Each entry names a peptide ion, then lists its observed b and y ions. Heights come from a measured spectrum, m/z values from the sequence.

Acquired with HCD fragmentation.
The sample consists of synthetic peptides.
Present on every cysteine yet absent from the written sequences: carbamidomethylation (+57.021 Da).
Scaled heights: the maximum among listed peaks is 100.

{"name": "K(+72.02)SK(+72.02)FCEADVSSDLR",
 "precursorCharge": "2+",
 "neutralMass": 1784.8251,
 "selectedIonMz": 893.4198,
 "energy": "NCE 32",
 "mass": [175.119, 1209.546, 288.203, 488.271, 577.294, 676.362, 791.389, 862.427, 288.155, 991.469, 396.198, 924.413, 403.230, 635.340, 1296.578],
 "height": [100, 64, 60, 55, 38, 30, 23, 23, 20, 12, 10, 3, 2, 2, 1],
 "label": ["y1", "b9", "y2", "b3", "y5", "y6", "y7", "y8", "b2", "y9", "y7²⁺", "b6", "y3", "b4", "b10"]}

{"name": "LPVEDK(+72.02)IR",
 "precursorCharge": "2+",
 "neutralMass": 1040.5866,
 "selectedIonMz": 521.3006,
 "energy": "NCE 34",
 "mass": [732.389, 831.457, 464.759, 928.510, 603.346, 211.144, 175.119, 488.319, 288.203, 754.398, 310.213, 416.232],
 "height": [100, 81, 80, 35, 22, 21, 17, 16, 5, 3, 2, 1],
 "label": ["y5", "y6", "y7²⁺", "y7", "y4", "b2", "y1", "y3", "y2", "b6", "b3", "y6²⁺"]}

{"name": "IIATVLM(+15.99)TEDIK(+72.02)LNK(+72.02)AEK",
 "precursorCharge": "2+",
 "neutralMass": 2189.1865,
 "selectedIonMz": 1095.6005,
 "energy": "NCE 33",
 "mass": [774.436, 661.352, 1432.753, 227.175, 974.552, 298.213, 1202.663, 1087.636, 547.309, 1692.872, 498.329, 1579.788, 147.113],
 "height": [100, 97, 85, 73, 72, 61, 52, 41, 35, 31, 29, 29, 23],
 "label": ["y6", "y5", "y11", "b2", "y7", "b3", "y9", "y8", "y4", "y13", "b5", "y12", "y1"]}

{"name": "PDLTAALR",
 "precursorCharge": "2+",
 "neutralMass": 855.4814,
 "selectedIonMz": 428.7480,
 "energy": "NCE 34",
 "mass": [759.436, 213.087, 644.409, 175.119, 531.325, 430.277, 359.240, 326.171, 288.203],
 "height": [100, 80, 77, 56, 55, 33, 12, 9, 6],
 "label": ["y7", "b2", "y6", "y1", "y5", "y4", "y3", "b3", "y2"]}

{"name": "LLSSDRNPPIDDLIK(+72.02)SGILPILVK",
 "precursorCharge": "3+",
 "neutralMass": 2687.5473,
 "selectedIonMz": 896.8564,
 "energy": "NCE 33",
 "mass": [939.624, 569.402, 1323.654, 1139.740, 852.592, 786.410, 1549.822, 1436.738, 662.331, 682.486, 227.175, 359.265, 147.113, 1208.627, 314.207, 246.181, 1252.824, 795.570, 718.873, 883.463, 1093.600, 672.367, 490.762, 401.239, 875.473, 442.235, 547.304, 775.415, 472.349, 1231.697, 604.817, 980.516, 952.079, 626.916, 947.499, 1749.938, 1365.908],
 "height": [100, 96, 83, 60, 59, 48, 39, 39, 37, 30, 24, 22, 20, 18, 16, 16, 13, 12, 11, 11, 10, 10, 6, 6, 4, 4, 4, 4, 4, 4, 3, 3, 3, 2, 2, 2, 2],
 "label": ["y9", "y5", "b12", "y10", "y8", "b7", "b14", "b13", "b12²⁺", "y6", "b2", "y3", "y1", "b11", "b3", "y2", "y11", "y7", "b13²⁺", "b8", "b10", "b6", "b9²⁺", "b4", "b15²⁺", "b8²⁺", "b10²⁺", "b14²⁺", "y4", "y22²⁺", "b11²⁺", "b9", "y17²⁺", "y11²⁺", "b17²⁺", "b15", "y12"]}

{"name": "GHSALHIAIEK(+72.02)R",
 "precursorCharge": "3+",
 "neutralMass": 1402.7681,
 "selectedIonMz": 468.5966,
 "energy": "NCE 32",
 "mass": [688.399, 302.154, 195.088, 617.362, 175.119, 801.483, 603.300, 466.241, 375.235, 605.351, 353.157, 358.696, 344.703, 504.278, 515.277, 394.214, 309.184, 787.421, 526.317, 1029.548, 938.542, 469.775],
 "height": [100, 45, 40, 39, 38, 38, 31, 31, 23, 21, 20, 12, 11, 10, 10, 8, 8, 4, 2, 2, 1, 1],
 "label": ["y5", "b6²⁺", "b2", "y4", "y1", "y6", "b6", "b5", "y2", "y10²⁺", "b4", "b7²⁺", "y5²⁺", "y3", "b10²⁺", "b8²⁺", "y4²⁺", "b8", "y8²⁺", "b10", "y7", "y7²⁺"]}

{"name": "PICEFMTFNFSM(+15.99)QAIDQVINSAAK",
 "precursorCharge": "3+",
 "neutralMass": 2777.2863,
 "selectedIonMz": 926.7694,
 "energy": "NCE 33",
 "mass": [945.500, 147.113, 211.144, 490.262, 1058.584, 218.150, 830.473, 702.414],
 "height": [100, 98, 94, 62, 56, 50, 46, 29],
 "label": ["y9", "y1", "b2", "y5", "y10", "y2", "y8", "y7"]}

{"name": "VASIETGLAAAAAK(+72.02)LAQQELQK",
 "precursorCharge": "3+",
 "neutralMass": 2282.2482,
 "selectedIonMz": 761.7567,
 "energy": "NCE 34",
 "mass": [147.113, 984.536, 500.271, 1055.573, 913.499, 171.113, 371.229, 842.462, 658.341, 258.145],
 "height": [100, 13, 13, 10, 9, 7, 4, 4, 3, 2],
 "label": ["y1", "b11", "b5", "b12", "b10", "b2", "b4", "b9", "b7", "b3"]}